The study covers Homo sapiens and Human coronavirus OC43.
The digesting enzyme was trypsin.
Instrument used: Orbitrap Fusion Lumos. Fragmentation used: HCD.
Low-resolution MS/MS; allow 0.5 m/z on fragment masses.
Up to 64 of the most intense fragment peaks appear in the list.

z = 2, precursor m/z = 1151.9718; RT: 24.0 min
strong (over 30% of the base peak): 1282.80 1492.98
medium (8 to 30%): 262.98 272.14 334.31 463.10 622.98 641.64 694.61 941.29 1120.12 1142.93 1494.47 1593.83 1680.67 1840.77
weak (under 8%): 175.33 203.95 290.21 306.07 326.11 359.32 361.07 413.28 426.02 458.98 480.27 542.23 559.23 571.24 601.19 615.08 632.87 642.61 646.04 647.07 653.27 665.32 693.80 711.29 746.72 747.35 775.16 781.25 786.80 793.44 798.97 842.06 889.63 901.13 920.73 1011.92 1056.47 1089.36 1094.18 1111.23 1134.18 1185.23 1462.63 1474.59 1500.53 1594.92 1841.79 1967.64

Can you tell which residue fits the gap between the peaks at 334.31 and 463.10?
Spacing 128.79 -> glutamate (E), residue mass 129.04.

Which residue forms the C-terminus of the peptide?
Arginine, written R.

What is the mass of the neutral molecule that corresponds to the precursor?
Taking the proton mass 1.00728 off the m/z and then multiplying by 2 gives 2301.929 Da.

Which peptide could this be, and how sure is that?
DM[Oxidation]AEC[Carbamidomethyl]STPLPEDC[Carbamidomethyl]SPTHSPR
Confidence in the match: 0.99

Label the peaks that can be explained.
175.33 = y1+; 272.14 = y2+; 359.32 = y3+; 694.61 = y6+; 781.25 = y7+; 941.29 = y8+; 1056.47 = y9+; 1282.80 = y11+; 641.64 = y11++; 1492.98 = y13+; 1593.83 = y14+; 1680.67 = y15+; 1840.77 = y16+; 262.98 = b2+; 334.31 = b3+; 463.10 = b4+; 622.98 = b5+; 1474.59 = y13-H2O+; 306.07 = a3+; 1494.47 = a13+; 1142.93 = precursor-H2O++; 1594.92 = y14+ 13C; 1841.79 = y16+ 13C

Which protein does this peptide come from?
A-kinase anchor protein 13 (AKAP13, Q12802, Homo sapiens), residues 2385 to 2404.